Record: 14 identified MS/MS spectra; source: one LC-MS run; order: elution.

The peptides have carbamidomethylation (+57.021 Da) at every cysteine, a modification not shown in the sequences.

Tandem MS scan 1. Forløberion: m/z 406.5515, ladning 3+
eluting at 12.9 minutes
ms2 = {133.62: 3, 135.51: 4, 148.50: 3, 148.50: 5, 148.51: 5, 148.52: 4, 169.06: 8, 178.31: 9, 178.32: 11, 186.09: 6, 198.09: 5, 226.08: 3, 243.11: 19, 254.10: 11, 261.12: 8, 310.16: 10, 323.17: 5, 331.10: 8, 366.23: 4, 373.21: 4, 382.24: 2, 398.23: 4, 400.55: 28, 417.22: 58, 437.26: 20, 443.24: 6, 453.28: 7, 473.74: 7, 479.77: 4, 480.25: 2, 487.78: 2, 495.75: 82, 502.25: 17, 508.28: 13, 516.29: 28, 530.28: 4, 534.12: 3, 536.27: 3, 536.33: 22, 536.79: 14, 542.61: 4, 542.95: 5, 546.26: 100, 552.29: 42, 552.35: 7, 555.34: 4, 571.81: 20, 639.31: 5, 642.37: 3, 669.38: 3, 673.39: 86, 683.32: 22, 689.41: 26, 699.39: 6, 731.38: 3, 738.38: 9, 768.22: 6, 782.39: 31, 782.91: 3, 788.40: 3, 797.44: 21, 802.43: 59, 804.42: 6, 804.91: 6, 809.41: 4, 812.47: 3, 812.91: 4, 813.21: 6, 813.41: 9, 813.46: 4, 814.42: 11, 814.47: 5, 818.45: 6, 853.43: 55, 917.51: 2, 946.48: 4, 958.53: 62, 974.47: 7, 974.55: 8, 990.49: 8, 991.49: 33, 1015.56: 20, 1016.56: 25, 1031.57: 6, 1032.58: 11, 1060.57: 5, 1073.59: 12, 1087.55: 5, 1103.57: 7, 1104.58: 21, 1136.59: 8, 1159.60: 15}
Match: EGGREHVAHLL
Reliability: confident
Competing matches: -
Monoisotopic mass: 1216.6313 Da
Error: +1.1 ppm
Protein's organism: Homo sapiens
Observed mass: 1216.633 Da
Peak identities: 382.24 (y3); 453.28 (y4); 552.35 (y5); 689.41 (y6); 818.45 (y7); 974.55 (y8); 487.78 (y8^2); 1031.57 (y9); 516.29 (y9^2); 366.23 (z3); 437.26 (z4); 536.33 (z5); 673.39 (z6); 802.43 (z7); 958.53 (z8); 479.77 (z8^2); 1015.56 (z9); 508.28 (z9^2); 536.79 (z10^2); 261.12 (c3); 417.22 (c4); 546.26 (c5); 683.32 (c6); 782.39 (c7); 853.43 (c8); 990.49 (c9); 495.75 (c9^2); 1103.57 (c10); 552.29 (c10^2); 1016.56 (z9+H); 1073.59 (z10+H); 169.06 (b2-H2O); 226.08 (b3-H2O); 400.55 (precursor-H2O^3)

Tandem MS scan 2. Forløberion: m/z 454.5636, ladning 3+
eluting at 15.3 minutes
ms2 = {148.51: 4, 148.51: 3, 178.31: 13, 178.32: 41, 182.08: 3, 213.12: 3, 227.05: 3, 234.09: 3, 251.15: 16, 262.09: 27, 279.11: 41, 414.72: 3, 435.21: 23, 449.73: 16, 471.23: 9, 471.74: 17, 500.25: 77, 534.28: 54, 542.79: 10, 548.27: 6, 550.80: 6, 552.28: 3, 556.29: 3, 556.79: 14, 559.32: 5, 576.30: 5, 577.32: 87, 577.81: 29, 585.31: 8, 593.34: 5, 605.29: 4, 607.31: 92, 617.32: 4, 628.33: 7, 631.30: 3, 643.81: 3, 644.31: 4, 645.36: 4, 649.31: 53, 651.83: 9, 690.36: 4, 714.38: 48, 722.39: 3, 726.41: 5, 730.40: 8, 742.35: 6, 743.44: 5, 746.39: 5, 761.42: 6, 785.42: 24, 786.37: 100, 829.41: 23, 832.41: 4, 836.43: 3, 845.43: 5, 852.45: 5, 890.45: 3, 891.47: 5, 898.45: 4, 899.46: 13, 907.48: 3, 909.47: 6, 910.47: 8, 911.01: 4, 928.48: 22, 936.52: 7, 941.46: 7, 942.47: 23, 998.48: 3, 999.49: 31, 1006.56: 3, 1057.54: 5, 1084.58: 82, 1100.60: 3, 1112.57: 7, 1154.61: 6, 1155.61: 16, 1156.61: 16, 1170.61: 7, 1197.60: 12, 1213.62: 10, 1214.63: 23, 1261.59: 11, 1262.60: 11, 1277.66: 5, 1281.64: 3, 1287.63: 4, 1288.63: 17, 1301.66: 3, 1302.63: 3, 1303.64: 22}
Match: TCRVDHRGLTF
Reliability: confident
Competing matches: -
Monoisotopic mass: 1360.6670 Da
Error: +1.4 ppm
Observed mass: 1360.669 Da
Peak identities: 593.34 (y5); 730.40 (y6); 845.43 (y7); 1100.60 (y9); 550.80 (y9^2); 577.32 (z5); 714.38 (z6); 829.41 (z7); 928.48 (z8); 1084.58 (z9); 542.79 (z9^2); 262.09 (b2); 548.27 (b9^2); 279.11 (c2); 435.21 (c3); 534.28 (c4); 649.31 (c5); 786.37 (c6); 942.47 (c7); 471.74 (c7^2); 999.49 (c8); 500.25 (c8^2); 1112.57 (c9); 556.79 (c9^2); 1213.62 (c10); 607.31 (c10^2); 941.46 (c7-H); 998.48 (c8-H); 234.09 (a2)

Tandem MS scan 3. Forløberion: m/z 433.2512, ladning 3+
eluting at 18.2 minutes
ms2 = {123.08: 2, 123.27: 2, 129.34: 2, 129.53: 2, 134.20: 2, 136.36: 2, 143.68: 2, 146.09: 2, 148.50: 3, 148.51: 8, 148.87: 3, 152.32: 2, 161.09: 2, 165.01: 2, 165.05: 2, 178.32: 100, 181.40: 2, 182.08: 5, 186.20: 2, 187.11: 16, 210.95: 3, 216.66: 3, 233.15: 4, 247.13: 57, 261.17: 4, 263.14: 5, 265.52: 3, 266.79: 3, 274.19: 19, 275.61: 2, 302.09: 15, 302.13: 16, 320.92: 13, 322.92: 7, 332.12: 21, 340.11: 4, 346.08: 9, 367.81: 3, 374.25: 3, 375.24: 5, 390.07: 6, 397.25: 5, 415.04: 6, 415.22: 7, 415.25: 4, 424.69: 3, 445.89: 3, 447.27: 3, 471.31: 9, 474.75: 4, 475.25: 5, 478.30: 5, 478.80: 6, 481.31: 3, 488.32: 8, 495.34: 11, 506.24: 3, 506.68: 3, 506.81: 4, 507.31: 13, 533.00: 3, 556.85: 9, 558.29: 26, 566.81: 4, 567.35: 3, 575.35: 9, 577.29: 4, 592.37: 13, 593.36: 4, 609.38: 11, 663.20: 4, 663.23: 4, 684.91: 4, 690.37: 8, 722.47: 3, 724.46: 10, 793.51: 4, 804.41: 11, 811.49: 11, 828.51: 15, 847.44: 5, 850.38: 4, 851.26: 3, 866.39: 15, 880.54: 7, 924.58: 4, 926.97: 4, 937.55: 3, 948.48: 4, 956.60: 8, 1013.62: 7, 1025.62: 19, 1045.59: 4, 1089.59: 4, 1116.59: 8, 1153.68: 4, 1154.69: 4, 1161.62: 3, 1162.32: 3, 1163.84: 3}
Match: VHLKNLASRPY
Reliability: fairly confident
Competing matches: -
Monoisotopic mass: 1296.7303 Da
Error: +1.2 ppm
Protein's organism: Homo sapiens
Observed mass: 1296.732 Da
Peak identities: 182.08 (y1); 506.24 (z4); 577.29 (z5); 690.37 (z6); 804.41 (z7); 1045.59 (z9); 495.34 (c4); 609.38 (c5); 722.47 (c6); 793.51 (c7); 880.54 (c8); 567.35 (c10^2)

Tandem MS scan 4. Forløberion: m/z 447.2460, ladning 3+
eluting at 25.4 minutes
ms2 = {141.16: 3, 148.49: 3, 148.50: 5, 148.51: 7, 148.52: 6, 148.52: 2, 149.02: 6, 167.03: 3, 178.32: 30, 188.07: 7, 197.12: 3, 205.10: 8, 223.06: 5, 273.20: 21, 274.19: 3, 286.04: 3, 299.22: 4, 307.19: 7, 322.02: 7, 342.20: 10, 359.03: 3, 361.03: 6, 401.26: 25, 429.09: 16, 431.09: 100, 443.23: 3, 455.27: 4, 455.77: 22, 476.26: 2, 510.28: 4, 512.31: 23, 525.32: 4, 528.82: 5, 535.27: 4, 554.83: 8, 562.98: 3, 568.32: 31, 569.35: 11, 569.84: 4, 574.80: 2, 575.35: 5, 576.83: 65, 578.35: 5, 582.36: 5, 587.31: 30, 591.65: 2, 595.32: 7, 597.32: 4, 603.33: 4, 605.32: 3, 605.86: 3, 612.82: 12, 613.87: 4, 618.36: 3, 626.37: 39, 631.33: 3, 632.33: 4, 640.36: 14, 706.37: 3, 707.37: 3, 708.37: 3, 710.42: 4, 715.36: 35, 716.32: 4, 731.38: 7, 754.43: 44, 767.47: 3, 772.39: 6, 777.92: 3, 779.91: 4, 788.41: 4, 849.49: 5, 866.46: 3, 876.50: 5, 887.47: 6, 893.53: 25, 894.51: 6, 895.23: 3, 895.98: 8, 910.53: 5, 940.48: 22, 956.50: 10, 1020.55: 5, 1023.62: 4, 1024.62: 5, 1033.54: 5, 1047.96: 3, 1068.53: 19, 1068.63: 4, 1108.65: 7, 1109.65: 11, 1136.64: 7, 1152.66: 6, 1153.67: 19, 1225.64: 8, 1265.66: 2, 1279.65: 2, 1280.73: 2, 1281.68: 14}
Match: VRQAPGQRLEW
Reliability: confident
Competing matches: -
Monoisotopic mass: 1338.7157 Da
Error: +0.4 ppm
Protein's organism: Homo sapiens
Observed mass: 1338.716 Da
Peak identities: 205.10 (y1); 603.33 (y4); 731.38 (y5); 788.41 (y6); 443.23 (y7^2); 956.50 (y8); 587.31 (z4); 715.36 (z5); 772.39 (z6); 940.48 (z8); 1068.53 (z9); 612.82 (z10^2); 455.27 (b4); 568.32 (b10^2); 273.20 (c2); 401.26 (c3); 569.35 (c5); 626.37 (c6); 754.43 (c7); 910.53 (c8); 455.77 (c8^2); 1023.62 (c9); 512.31 (c9^2); 1152.66 (c10); 576.83 (c10^2); 1225.64 (z10+H); 1024.62 (c9+i)

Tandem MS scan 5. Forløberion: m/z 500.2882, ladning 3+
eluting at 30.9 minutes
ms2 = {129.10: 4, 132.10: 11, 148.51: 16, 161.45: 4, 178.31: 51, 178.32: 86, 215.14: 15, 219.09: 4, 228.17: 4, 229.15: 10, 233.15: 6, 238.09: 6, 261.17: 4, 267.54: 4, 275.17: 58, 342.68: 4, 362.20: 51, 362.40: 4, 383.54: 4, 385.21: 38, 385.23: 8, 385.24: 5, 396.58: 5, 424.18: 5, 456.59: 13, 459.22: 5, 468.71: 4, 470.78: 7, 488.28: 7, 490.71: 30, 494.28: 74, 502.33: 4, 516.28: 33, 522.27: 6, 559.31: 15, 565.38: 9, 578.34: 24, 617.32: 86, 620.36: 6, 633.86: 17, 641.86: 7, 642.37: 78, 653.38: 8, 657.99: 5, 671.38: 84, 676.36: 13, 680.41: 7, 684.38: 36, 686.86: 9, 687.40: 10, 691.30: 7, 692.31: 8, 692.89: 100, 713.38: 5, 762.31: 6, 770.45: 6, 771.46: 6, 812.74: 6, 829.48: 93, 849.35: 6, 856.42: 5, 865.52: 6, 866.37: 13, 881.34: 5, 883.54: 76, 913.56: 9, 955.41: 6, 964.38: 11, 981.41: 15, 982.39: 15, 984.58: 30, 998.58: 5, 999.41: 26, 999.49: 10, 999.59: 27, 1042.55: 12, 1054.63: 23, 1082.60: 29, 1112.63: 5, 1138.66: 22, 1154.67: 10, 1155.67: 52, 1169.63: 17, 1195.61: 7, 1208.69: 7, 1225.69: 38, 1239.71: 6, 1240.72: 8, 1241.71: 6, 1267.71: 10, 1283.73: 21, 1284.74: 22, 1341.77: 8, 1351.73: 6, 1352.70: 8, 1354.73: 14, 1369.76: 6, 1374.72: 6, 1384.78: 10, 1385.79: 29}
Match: KESGPTLVKPTQTL
Reliability: confident
Competing matches: -
Monoisotopic mass: 1497.8403 Da
Error: +1.7 ppm
Protein's organism: Homo sapiens
Observed mass: 1497.843 Da
Peak identities: 132.10 (y1); 233.15 (y2); 559.31 (y5); 687.40 (y6); 1154.67 (y11); 1241.71 (y12); 671.38 (z6); 770.45 (z7); 883.54 (z8); 984.58 (z9); 1225.69 (z12); 1354.73 (z13); 713.38 (b7); 470.78 (b9^2); 633.86 (b12^2); 684.38 (b13^2); 275.17 (c2); 362.20 (c3); 516.28 (c5); 617.32 (c6); 829.48 (c8); 1054.63 (c10); 1155.67 (c11); 578.34 (c11^2); 1283.73 (c12); 642.37 (c12^2); 1384.78 (c13); 692.89 (c13^2); 215.14 (y2-H2O); 385.23 (y7-NH3^2); 771.46 (z7+H); 494.28 (precursor-H2O^3); 228.17 (int(VK)); 1284.74 (c12+i)

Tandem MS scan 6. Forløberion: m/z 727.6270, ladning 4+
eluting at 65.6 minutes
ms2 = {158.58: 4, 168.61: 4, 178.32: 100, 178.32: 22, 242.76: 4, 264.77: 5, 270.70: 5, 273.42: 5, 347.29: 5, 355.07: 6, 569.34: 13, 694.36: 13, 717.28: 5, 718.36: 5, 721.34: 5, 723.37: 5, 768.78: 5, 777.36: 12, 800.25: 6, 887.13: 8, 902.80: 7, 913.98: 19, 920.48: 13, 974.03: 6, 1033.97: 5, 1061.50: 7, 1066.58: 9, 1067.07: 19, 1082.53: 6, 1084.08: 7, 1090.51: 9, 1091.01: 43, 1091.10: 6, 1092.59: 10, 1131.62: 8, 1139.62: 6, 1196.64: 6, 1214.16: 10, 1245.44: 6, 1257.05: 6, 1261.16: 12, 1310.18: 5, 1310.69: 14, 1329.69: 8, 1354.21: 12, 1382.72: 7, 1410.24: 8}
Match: EGSTCPKWKAPKSPVGVQPILNEHTF
Reliability: fairly confident
Competing matches: -
Monoisotopic mass: 2906.4749 Da
Error: +1.4 ppm
Protein's organism: Homo sapiens
Observed mass: 2906.479 Da
Peak identities: 1082.53 (z9); 1066.58 (z19^2); 777.36 (c7); 694.36 (c12^2); 913.98 (c17^2); 1139.62 (c21^2); 1196.64 (c22^2); 1261.16 (c23^2); 1329.69 (c24^2); 920.48 (c25^3); 723.37 (precursor-NH3^4); 1067.07 (z19^2+i)

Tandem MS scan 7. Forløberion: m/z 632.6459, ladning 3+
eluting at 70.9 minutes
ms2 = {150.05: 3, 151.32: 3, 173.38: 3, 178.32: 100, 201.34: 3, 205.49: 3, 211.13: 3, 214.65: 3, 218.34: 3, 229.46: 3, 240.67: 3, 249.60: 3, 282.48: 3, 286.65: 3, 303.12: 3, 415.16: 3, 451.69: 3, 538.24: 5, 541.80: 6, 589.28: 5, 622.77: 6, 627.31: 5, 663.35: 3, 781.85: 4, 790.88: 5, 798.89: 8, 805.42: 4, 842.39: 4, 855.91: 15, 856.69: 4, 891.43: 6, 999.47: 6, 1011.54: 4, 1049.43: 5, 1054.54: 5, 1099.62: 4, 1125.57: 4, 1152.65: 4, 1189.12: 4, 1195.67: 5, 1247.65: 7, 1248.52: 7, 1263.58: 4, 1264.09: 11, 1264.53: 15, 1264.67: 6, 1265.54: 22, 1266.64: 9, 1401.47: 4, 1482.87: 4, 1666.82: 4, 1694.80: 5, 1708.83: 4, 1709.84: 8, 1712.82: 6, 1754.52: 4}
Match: NGDPADDLALRGGGQAANAL
Reliability: fairly confident
Competing matches: -
Monoisotopic mass: 1894.9133 Da
Error: +1.3 ppm
Protein's organism: Homo sapiens
Observed mass: 1894.916 Da
Peak identities: 805.42 (y17^2); 891.43 (y19^2); 1011.54 (z11); 541.80 (z12^2); 1195.67 (z13); 1708.83 (z18); 999.47 (c10); 798.89 (c17^2); 855.91 (c18^2); 627.31 (y7-NH3); 1709.84 (z18+H); 589.28 (b12-H2O^2); 781.85 (b17-NH3^2); 303.12 (c3-H)

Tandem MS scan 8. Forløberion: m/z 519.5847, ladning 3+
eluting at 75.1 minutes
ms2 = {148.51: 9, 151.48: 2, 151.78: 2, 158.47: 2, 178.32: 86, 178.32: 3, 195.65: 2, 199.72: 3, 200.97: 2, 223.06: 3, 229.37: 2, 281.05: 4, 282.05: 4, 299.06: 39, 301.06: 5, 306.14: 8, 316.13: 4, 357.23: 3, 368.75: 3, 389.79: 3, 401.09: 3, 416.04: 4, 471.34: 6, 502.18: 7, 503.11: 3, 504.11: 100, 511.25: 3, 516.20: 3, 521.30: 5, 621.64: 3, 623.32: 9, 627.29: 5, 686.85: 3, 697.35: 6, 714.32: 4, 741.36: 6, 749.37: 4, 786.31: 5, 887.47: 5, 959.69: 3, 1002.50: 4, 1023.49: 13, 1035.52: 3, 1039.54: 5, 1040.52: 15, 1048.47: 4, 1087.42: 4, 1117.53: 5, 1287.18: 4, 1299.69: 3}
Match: LARIDWDDDKFY
Reliability: fairly confident
Competing matches: -
Monoisotopic mass: 1555.7307 Da
Error: +1.0 ppm
Protein's organism: Homo sapiens
Observed mass: 1555.732 Da
Peak identities: 786.31 (z6); 1087.42 (z8); 714.32 (z11^2); 471.34 (c4); 887.47 (c7); 1002.50 (c8); 1117.53 (c9); 623.32 (c10^2)

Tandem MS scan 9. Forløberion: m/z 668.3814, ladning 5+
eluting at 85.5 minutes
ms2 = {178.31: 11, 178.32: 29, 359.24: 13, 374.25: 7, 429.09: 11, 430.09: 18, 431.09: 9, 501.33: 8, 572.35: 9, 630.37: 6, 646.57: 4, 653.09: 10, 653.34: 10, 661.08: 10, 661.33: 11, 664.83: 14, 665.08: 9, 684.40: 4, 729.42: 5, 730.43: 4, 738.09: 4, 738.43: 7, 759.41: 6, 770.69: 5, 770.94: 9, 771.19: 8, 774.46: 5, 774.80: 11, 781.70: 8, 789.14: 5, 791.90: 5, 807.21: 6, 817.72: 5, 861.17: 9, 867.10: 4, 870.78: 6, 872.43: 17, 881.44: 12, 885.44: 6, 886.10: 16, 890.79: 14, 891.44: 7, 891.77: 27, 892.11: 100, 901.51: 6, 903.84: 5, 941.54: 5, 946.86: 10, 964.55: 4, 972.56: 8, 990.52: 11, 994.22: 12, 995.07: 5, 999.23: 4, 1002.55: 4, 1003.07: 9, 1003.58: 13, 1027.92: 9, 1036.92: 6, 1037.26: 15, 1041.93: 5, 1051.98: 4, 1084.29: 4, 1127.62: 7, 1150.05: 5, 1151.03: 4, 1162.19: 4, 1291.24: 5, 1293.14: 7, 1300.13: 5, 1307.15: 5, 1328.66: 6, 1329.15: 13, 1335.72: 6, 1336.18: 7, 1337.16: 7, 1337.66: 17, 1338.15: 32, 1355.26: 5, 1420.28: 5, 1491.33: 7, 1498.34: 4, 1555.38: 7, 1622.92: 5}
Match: VNKEIQNAVNGVKQIKTLIEKTNEERKTL
Reliability: fairly confident
Competing matches: -
Monoisotopic mass: 3336.8729 Da
Error: -0.7 ppm
Protein's organism: Homo sapiens
Observed mass: 3336.871 Da
Peak identities: 990.52 (y8); 972.56 (y16^2); 501.33 (z4); 630.37 (z5); 759.41 (z6); 964.55 (z16^2); 738.09 (z19^3); 994.22 (z26^3); 1036.92 (z27^3); 359.24 (c3); 729.42 (c6); 1127.62 (c10); 941.54 (c17^2); 789.14 (c21^3); 1355.26 (c24^2); 903.84 (c24^3); 946.86 (c25^3); 738.43 (z19^3+i); 1037.26 (z27^3+i)

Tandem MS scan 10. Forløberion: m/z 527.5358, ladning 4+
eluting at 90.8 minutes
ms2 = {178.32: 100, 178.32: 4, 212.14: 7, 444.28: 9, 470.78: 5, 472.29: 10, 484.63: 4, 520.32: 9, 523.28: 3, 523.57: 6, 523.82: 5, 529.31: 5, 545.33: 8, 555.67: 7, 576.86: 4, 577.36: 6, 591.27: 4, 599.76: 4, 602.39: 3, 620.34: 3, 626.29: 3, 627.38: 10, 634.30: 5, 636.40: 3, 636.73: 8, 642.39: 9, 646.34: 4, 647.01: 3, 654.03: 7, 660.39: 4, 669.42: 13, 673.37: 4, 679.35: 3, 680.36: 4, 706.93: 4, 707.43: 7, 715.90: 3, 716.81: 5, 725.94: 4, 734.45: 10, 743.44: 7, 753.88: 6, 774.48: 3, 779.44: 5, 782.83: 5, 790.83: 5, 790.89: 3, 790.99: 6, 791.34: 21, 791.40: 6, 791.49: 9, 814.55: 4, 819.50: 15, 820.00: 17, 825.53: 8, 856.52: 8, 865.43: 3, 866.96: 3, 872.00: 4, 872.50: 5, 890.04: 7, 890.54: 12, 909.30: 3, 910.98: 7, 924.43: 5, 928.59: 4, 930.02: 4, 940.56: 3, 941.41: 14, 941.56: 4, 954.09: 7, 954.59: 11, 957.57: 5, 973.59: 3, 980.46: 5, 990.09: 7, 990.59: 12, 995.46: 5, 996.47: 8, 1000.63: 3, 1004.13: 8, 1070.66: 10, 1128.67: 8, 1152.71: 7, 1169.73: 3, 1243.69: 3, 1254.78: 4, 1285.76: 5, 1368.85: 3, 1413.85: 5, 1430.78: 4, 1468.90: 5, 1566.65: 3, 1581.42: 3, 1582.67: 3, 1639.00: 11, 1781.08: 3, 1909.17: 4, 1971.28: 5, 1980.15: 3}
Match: AVTSILRVAAEDWKKGDTF
Reliability: fairly confident
Competing matches: -
Monoisotopic mass: 2106.1110 Da
Error: +1.5 ppm
Protein's organism: Homo sapiens
Observed mass: 2106.114 Da
Peak identities: 634.30 (y11^2); 646.34 (y17^3); 679.35 (z6); 865.43 (z7); 980.46 (z8); 626.29 (z11^2); 753.88 (z13^2); 866.96 (z15^2); 602.39 (c6); 928.59 (c9); 1128.67 (c11); 1243.69 (c12); 779.44 (c14^2); 872.00 (c16^2); 680.36 (z6+H); 523.28 (precursor-NH3^4); 872.50 (c16^2+i)

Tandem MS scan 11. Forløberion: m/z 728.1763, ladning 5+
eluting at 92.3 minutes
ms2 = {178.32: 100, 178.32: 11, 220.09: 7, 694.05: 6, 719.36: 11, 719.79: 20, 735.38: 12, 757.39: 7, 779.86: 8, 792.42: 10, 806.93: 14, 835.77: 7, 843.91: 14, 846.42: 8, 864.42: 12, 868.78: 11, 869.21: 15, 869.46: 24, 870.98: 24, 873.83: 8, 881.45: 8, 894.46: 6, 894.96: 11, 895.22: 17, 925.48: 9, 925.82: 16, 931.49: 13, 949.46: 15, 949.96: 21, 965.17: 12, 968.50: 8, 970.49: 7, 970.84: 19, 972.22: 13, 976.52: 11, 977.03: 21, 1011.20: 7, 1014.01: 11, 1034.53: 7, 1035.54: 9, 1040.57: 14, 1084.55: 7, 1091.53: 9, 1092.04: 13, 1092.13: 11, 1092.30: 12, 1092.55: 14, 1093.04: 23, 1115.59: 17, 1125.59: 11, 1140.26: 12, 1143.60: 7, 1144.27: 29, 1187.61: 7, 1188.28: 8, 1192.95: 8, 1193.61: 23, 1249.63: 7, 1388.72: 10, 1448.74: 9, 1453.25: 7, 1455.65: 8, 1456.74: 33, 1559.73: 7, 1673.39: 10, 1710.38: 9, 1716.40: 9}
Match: DSDPITVTVPVEVSRKNPKFM(ox)ETVAEKALQEY
Reliability: fairly confident
Competing matches: -
Monoisotopic mass: 3635.8393 Da
Error: +1.6 ppm
Protein's organism: Homo sapiens
Observed mass: 3635.845 Da
Peak identities: 735.38 (z6); 864.42 (z7); 1034.53 (z9); 779.86 (z13^2); 843.91 (z14^2); 949.46 (z16^2); 931.49 (z24^3); 965.17 (z25^3); 1140.26 (z30^3); 220.09 (c2); 846.42 (c8); 1456.74 (c14); 806.93 (c15^2); 870.98 (c16^2); 976.52 (c18^2); 1040.57 (c19^2); 694.05 (c19^3); 1187.61 (c21^2); 868.78 (c23^3); 925.48 (c25^3); 968.50 (c26^3); 1011.20 (c27^3); 1035.54 (z9+H); 1559.73 (z13+H); 925.82 (c25^3+i); 949.96 (z16^2+i); 977.03 (c18^2+i)

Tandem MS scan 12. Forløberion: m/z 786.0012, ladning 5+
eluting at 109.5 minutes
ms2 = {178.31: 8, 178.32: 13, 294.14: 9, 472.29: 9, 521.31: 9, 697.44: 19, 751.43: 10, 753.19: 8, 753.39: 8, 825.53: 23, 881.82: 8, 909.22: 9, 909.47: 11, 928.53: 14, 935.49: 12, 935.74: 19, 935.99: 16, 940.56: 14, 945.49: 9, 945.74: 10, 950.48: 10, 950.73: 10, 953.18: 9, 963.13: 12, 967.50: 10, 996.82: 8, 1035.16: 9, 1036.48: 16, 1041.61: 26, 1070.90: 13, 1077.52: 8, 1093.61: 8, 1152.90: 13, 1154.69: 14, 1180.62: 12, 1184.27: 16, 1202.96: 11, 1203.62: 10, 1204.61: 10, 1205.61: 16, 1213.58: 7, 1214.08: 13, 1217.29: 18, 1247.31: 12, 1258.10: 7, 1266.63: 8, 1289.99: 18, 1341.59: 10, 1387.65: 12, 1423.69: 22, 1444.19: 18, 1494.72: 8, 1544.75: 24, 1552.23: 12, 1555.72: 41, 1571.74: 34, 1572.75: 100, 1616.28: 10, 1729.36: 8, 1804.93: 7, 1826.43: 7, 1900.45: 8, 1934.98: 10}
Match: LFPPKPKDTLM(ox)ISRTPEVTCVVVDVSHEDPEVQF
Reliability: fairly confident
Competing matches: -
Monoisotopic mass: 3924.9642 Da
Error: +1.4 ppm
Observed mass: 3924.970 Da
Peak identities: 294.14 (y2); 1036.48 (z18^2); 1213.58 (z21^2); 1077.52 (z28^3); 472.29 (c4); 697.44 (c6); 825.53 (c7); 940.56 (c8); 1041.61 (c9); 521.31 (c9^2); 1154.69 (c10); 751.43 (c13^2); 928.53 (c16^2); 1184.27 (c31^3); 1217.29 (c32^3); 1214.08 (z21^2+i)

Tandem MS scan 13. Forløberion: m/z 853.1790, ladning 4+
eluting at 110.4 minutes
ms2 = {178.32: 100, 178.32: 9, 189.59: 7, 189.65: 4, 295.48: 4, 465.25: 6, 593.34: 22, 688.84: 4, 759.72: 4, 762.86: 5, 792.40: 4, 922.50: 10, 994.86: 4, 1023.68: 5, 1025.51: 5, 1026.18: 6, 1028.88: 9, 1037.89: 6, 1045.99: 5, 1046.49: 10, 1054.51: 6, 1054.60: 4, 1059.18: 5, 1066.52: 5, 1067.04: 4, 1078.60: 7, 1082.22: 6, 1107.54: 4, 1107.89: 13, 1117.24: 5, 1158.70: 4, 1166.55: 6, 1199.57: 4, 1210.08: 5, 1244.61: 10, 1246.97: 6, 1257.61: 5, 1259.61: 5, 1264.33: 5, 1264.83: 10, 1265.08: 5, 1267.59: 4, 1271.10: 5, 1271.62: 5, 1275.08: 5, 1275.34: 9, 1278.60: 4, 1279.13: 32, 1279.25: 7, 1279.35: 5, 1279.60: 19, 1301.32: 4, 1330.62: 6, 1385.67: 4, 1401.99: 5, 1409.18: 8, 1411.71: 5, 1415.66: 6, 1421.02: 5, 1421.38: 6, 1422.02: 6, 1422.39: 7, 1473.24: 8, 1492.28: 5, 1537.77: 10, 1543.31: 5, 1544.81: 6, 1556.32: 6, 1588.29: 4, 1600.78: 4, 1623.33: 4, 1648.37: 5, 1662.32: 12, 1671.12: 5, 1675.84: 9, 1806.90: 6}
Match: AFTQKTIDRLAGKPTHINVSVVM(ox)AEADGTCY
Reliability: fairly confident
Competing matches: -
Monoisotopic mass: 3408.6806 Da
Error: +1.8 ppm
Protein's organism: Homo sapiens
Observed mass: 3408.687 Da
Peak identities: 1054.51 (y19^2); 1046.49 (z19^2); 1537.77 (z28^2); 1025.51 (z28^3); 1588.29 (z29^2); 1059.18 (z29^3); 465.25 (c4); 593.34 (c5); 922.50 (c8); 1078.60 (c9); 1543.31 (c29^2); 1623.33 (c30^2); 1045.99 (y19-NH3^2); 1166.55 (y22-NH3^2); 1244.61 (y23-NH3^2); 1409.18 (y26-NH3^2); 1473.24 (y27-NH3^2)

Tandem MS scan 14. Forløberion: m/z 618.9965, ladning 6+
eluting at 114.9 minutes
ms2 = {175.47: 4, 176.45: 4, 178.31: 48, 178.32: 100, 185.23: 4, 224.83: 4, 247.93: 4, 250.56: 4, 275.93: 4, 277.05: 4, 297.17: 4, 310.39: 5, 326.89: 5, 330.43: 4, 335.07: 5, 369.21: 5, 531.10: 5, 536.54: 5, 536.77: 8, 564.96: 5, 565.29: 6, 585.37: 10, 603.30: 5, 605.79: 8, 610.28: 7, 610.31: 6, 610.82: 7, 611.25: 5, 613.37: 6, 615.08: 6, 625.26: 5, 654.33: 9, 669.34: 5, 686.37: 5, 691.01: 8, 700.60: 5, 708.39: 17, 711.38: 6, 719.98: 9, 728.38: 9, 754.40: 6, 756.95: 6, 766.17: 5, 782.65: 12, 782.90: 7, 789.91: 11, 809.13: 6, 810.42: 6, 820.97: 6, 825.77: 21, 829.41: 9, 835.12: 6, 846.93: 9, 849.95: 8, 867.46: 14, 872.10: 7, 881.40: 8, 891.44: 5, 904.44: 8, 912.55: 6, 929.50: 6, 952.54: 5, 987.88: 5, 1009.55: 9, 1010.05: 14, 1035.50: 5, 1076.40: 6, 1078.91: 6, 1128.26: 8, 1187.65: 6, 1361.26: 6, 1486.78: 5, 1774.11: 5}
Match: TVNFGDTEEAKKQINDYVEKGTQGKIVDLVKEL
Reliability: fairly confident
Competing matches: -
Monoisotopic mass: 3707.9258 Da
Error: +2.6 ppm
Protein's organism: Homo sapiens
Observed mass: 3707.935 Da
Peak identities: 585.37 (z5); 912.55 (z8); 613.37 (z11^2); 820.97 (z15^2); 1009.55 (z18^2); 711.38 (z19^3); 881.40 (c8); 669.34 (c12^2); 789.91 (c14^2); 846.93 (c15^2); 564.96 (c15^3); 904.44 (c16^2); 603.30 (c16^3); 1035.50 (c18^2); 829.41 (b15-H2O^2); 565.29 (c15^3+i); 1010.05 (z18^2+i)

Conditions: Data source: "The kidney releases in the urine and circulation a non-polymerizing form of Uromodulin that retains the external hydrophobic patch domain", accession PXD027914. The biological material was derived from Homo sapiens. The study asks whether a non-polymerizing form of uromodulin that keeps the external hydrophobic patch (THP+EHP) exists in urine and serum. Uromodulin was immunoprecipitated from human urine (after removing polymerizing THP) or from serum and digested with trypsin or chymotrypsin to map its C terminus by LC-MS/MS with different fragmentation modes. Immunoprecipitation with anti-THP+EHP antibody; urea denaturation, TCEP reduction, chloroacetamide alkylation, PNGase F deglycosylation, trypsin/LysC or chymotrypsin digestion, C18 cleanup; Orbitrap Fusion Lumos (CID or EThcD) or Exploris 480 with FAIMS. Recorded for this sample: method: Orbitrap Fusion Lumos, chymotrypsin digest, EThcD. Proteins were proteolysed with chymotrypsin. Fragmentation method: EThcD.